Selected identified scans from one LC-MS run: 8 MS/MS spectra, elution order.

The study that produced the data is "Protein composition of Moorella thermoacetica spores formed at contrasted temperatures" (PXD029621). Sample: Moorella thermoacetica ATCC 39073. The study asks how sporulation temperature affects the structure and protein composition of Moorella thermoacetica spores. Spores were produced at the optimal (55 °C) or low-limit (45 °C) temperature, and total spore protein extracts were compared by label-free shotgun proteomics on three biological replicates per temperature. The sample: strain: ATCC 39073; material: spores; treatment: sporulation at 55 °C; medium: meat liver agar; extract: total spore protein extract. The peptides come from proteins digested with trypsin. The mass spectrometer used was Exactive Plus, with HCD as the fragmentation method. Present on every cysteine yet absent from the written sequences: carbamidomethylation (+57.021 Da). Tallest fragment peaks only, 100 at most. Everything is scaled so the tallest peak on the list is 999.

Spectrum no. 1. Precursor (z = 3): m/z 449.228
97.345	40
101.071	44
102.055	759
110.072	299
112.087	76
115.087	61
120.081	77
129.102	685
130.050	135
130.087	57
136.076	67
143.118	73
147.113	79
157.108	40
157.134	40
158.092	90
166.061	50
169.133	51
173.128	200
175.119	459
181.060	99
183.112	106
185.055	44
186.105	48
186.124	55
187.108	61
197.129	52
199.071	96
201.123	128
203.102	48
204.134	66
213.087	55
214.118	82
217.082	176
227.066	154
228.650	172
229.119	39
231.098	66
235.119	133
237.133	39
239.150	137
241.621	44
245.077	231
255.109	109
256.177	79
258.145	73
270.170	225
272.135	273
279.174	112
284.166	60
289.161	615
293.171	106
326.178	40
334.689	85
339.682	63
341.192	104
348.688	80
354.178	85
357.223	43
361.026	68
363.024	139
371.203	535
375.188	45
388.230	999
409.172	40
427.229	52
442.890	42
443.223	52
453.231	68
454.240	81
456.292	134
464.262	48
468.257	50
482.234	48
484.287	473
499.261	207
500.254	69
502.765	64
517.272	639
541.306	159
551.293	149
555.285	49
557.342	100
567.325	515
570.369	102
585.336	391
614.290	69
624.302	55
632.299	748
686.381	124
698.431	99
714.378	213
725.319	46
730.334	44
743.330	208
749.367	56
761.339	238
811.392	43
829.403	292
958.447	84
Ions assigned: 388.230 y3, 102.055 immonium E, 632.299 y5, 517.272 y4, 289.161 y2, 371.203 b3, 567.325 b5-18, 484.287 b4, 175.119 y1, 585.336 b5, 829.403 b7, 272.135 y2-17, 761.339 y6, 245.077 int(ED), 714.378 b6, 743.330 y6-18, 499.261 y4-18, 217.082 int(ED-28), 227.066 int(ED-18), 239.150 b2-17, 456.292 a4, 201.123 int(DL-28), 686.381 a6, 293.171 b5^2, 557.342 a5, 158.092 y1-17, 354.178 b3-17, 958.447 b8, 214.118 int(VN), 348.688 b6-18^2, 256.177 b2, 120.081 b2-17^2, 112.087 immonium R-17, 614.290 y5-18, 231.098 int(TE), 284.166 b5-18^2, 213.087 int(TE-18), 186.124 int(VN-28), 443.223 precursor-18^3, 186.105 b3^2, 203.102 int(TE-28), 811.392 b7-18, 157.108 y1-18, 229.119 int(DL)
Interpretation: VRDLTEDEVNR
How sure: 99%
Theoretical neutral mass: 1344.6634 Da

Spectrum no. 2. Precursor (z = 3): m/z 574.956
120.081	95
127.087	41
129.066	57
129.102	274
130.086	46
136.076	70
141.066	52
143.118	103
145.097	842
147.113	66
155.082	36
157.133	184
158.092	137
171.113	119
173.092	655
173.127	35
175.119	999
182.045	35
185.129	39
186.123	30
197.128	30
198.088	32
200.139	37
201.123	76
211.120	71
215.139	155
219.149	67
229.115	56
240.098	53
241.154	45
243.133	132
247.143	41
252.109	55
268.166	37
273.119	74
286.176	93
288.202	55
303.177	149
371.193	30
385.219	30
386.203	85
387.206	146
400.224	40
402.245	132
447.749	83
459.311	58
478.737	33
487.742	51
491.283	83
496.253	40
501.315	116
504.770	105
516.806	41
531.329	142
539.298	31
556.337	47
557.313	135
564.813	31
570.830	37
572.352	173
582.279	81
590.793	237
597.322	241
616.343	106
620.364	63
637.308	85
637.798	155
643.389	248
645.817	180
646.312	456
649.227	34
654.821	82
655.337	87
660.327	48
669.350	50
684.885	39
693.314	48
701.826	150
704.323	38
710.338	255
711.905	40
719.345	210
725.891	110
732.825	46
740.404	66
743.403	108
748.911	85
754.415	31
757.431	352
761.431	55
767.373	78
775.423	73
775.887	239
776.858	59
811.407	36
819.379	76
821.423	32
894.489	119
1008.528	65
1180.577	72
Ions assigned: 175.119 y1, 145.097 a2, 173.092 b2, 646.312 y12-17^2, 757.431 y7, 710.338 y13-18^2, 643.389 y6, 775.887 y14^2, 590.793 y11^2, 719.345 y13^2, 157.133 int(AL-28), 645.817 y12-18^2, 572.352 y5, 215.139 int(LE-28), 158.092 y1-17, 243.133 int(LE), 402.245 y3, 894.489 y8, 171.113 int(AV), 501.315 y4, 504.770 y9^2, 143.118 int(AV-28), 286.176 b3, 447.749 y8^2, 654.821 y12^2, 767.373 y14-17^2, 1180.577 y11, 740.404 y7-17, 1008.528 y9, 288.202 y2, 252.109 int(NH), 496.253 y9-17^2, 185.129 int(AL), 268.166 b3-18, 155.082 b2-18, 811.407 y15^2, 371.193 int(LEQ), 385.219 y3-17
Interpretation: TALEQGDNHNAAVNLR
How sure: 99%
Theoretical neutral mass: 1721.8445 Da

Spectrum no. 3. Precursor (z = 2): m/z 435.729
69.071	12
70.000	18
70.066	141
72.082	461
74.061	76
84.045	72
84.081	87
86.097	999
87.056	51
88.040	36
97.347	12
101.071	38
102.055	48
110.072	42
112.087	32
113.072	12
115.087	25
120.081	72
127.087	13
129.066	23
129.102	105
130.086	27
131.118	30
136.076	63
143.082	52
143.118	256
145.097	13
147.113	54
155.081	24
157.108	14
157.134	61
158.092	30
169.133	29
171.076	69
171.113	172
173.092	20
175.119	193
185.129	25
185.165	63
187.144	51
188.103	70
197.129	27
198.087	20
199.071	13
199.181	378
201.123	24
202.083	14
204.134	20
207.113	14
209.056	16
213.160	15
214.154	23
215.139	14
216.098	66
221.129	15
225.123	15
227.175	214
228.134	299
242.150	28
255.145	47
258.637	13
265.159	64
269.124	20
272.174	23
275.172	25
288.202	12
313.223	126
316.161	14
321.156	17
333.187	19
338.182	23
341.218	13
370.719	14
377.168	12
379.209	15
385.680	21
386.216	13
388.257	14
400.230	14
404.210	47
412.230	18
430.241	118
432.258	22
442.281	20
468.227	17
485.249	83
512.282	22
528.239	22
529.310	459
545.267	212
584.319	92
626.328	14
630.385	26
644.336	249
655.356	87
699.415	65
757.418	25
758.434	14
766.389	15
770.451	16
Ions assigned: 72.082 immonium V, 175.119 y1, 584.319 y4, 655.356 y5, 485.249 y3, 74.061 immonium T, 120.081 immonium F, 188.103 a2, 216.098 b2, 136.076 immonium Y, 87.056 a1, 112.087 immonium R-17, 158.092 y1-17, 338.182 y2, 198.087 b2-18, 269.124 b3-18, 321.156 y2-17, 468.227 y3-17, 157.108 y1-18, 199.071 b2-17
Interpretation: NTAVFYR
How sure: 99%
Theoretical neutral mass: 869.4396 Da

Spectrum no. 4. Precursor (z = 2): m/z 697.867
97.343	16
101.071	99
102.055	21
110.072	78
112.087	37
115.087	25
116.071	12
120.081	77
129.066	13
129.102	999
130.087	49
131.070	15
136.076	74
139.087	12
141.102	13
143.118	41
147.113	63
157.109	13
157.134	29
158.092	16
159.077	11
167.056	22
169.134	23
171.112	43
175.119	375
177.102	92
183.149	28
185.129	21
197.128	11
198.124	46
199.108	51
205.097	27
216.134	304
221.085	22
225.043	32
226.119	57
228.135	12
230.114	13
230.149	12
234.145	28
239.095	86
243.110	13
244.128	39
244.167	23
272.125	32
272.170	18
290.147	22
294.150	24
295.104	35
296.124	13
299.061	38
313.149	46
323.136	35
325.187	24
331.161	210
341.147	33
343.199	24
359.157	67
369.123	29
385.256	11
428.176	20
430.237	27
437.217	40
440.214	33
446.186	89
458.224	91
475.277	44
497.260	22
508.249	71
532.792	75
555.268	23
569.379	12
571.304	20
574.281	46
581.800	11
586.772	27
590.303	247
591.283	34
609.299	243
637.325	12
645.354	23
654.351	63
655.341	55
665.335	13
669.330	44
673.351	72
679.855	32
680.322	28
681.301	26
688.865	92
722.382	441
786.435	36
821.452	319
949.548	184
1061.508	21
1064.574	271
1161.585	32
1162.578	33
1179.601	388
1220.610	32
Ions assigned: 722.382 y6, 1179.601 y10, 175.119 y1, 821.452 y7, 216.134 b2, 1064.574 y9, 590.303 y10^2, 609.299 y5, 331.161 b3, 949.548 y8, 688.865 precursor-18^2, 458.224 int(DDKV), 446.186 b4, 120.081 immonium F, 532.792 y9^2, 673.351 b6, 508.249 y4, 359.157 int(KDD), 654.351 y11^2, 655.341 b6-18, 199.108 b2-17, 198.124 b2-18, 574.281 b5, 313.149 b3-18, 475.277 y8^2, 437.217 y3, 244.128 int(KD), 112.087 immonium R-17, 786.435 b7, 591.283 y5-18, 1162.578 y10-17, 1161.585 y10-18, 1220.610 b11, 343.199 int(DKV), 645.354 a6, 290.147 y2, 428.176 b4-18, 158.092 y1-17, 157.109 y1-18
Interpretation: SKDDKVITAFDR
How sure: 99%
Theoretical neutral mass: 1393.7201 Da

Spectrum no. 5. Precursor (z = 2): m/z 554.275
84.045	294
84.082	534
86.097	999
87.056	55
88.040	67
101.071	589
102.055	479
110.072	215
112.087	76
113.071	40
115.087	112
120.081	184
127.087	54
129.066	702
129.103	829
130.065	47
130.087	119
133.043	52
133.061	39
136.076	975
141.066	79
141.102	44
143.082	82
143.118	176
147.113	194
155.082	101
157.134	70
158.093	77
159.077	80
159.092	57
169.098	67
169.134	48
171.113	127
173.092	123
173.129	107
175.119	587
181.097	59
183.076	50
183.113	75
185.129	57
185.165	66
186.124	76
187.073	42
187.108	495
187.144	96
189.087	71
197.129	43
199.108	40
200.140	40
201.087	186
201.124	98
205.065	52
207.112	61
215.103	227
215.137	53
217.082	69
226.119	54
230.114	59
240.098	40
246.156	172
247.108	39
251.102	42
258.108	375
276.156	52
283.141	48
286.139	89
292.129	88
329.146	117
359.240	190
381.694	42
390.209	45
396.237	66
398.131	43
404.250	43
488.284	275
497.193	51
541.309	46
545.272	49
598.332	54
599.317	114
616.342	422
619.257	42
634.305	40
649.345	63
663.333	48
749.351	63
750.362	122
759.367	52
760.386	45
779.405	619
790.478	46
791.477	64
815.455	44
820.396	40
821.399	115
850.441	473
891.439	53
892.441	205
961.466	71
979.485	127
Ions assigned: 86.097 immonium L/I, 136.076 immonium Y, 129.066 b2, 779.405 y6, 101.071 a2, 175.119 y1, 102.055 immonium E, 850.441 y7, 616.342 y5, 258.108 b3, 84.045 immonium E-18, 488.284 y4, 359.240 y3, 201.087 int(AE), 246.156 y2, 979.485 y8, 173.092 int(AE-28), 329.146 b4, 599.317 y5-17, 292.129 int(YQ), 158.093 y1-17, 112.087 immonium R-17, 961.466 y8-18, 157.134 int(LA-28), 230.114 a3, 185.129 int(LA), 598.332 y5-18, 183.076 int(AE-18), 545.272 precursor-18^2, 390.209 y6^2, 381.694 y6-17^2, 240.098 b3-18
Interpretation: GAEAYQELAR
How sure: 99%
Theoretical neutral mass: 1106.5356 Da

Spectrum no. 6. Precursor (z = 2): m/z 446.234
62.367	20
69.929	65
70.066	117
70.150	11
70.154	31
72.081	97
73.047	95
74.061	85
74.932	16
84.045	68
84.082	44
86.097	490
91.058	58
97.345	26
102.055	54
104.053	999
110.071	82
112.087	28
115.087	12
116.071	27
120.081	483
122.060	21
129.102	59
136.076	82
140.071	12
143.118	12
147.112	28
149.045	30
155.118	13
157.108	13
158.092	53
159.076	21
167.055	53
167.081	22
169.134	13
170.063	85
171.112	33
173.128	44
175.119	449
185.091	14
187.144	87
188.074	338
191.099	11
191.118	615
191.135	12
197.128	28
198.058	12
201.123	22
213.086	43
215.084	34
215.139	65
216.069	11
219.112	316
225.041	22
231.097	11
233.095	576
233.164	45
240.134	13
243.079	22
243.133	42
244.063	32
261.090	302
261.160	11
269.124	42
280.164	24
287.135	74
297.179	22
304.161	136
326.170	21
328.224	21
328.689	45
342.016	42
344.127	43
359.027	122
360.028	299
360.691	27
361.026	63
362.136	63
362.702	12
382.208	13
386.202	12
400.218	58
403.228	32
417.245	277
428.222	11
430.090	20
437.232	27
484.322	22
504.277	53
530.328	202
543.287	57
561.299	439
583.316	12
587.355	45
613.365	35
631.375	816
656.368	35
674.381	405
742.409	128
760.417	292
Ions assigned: 104.053 immonium M, 631.375 y5, 233.095 a2, 86.097 immonium L/I, 175.119 y1, 261.090 b2, 760.417 y6, 417.245 y3, 530.328 y4, 304.161 y2, 742.409 y6-18, 187.144 int(TL-28), 74.061 immonium T, 287.135 y2-17, 84.045 immonium E-18, 215.139 int(TL), 362.136 b3, 400.218 y3-17, 102.055 immonium E, 158.092 y1-17, 213.086 int(ET-18), 344.127 b3-18, 243.133 int(LE), 613.365 y5-18, 197.128 int(TL-18), 112.087 immonium R-17, 437.232 precursor-18^2, 243.079 b2-18, 328.224 int(TLL), 157.108 y1-18, 231.097 int(ET)
Interpretation: METLLER
How sure: 99%
Theoretical neutral mass: 890.4532 Da
Probably co-isolated: AFLGTVER, charge 2, m/z 446.75; its peaks: 219.112 b2, 403.228 y3, 504.277 y4, 561.299 y5, 674.381 y6

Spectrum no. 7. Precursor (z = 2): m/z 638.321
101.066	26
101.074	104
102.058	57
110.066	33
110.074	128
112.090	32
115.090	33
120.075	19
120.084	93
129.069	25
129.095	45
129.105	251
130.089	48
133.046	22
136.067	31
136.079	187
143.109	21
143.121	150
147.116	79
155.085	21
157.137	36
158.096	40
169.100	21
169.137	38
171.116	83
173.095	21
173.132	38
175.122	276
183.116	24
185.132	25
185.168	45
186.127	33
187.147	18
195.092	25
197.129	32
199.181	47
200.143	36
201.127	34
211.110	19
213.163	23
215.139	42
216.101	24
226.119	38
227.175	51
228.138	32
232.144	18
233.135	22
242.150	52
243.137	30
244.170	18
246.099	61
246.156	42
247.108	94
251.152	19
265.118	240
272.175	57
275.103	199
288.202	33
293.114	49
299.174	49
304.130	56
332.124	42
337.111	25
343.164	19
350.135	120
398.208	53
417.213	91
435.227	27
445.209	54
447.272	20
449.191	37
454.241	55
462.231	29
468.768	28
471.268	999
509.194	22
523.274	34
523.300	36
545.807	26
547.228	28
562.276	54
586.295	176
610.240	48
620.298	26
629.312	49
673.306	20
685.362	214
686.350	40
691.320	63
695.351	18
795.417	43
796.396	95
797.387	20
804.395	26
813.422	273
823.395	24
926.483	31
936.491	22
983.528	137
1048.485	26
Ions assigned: 471.268 y4, 813.422 y7, 265.118 a2, 685.362 y6, 275.103 b2-18, 586.295 y5, 983.528 y9, 350.135 b3, 796.396 y7-17, 454.241 y4-17, 445.209 b4-18, 398.208 y7-18^2, 242.150 int(LQ), 293.114 b2, 299.174 int(GLQ), 629.312 precursor-18^2, 795.417 y7-18, 246.156 y2, 332.124 b3-18, 226.119 int(PQ), 343.164 int(QVD)
Interpretation: EYGLQVDPQAR
How sure: 99%
Theoretical neutral mass: 1274.6255 Da

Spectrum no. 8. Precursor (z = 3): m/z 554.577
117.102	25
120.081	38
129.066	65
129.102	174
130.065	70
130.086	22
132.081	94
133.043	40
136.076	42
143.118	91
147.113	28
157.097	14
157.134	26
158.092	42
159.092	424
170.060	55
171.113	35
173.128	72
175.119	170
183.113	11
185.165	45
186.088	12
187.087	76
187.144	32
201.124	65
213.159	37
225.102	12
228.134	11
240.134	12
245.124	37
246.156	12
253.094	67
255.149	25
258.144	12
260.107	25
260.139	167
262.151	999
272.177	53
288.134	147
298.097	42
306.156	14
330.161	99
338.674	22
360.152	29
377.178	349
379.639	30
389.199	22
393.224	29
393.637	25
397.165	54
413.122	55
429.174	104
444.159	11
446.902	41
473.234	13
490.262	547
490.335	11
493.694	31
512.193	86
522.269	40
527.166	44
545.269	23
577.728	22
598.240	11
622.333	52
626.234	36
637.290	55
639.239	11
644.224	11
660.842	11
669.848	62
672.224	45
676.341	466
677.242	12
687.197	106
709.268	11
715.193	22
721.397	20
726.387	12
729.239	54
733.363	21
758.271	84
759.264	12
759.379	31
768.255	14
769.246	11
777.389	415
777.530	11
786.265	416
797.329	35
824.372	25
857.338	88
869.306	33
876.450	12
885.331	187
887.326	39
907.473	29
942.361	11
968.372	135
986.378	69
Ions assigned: 262.151 y2, 490.262 y4, 676.341 y5, 159.092 immonium W, 786.265 b7, 777.389 y6, 377.178 y3, 885.331 b8, 129.102 int(GV-28), 175.119 y1, 260.139 int(TW-28), 288.134 int(TW), 968.372 b9-18, 330.161 y5-17^2, 857.338 a8, 512.193 b4, 758.271 a7, 173.128 int(VT-28), 986.378 b9, 253.094 int(HD), 201.124 int(VT), 413.122 int(CHD), 729.239 b6, 397.165 b3, 672.224 b5, 158.092 y1-17, 298.097 int(CH), 133.043 immonium C(cam), 245.124 y2-17, 493.694 b9^2, 759.379 y6-18, 360.152 y3-17, 393.637 b7^2, 260.107 b2, 389.199 y6^2, 577.728 b10-18^2, 338.674 y5^2, 157.097 int(GV), 768.255 b7-18, 473.234 y4-17, 258.144 int(GVT), 876.450 y7, 240.134 int(GVT-18), 183.113 int(VT-18), 644.224 a5
Interpretation: VCHDCGGVTWIDSR
How sure: 99%
Theoretical neutral mass: 1660.7086 Da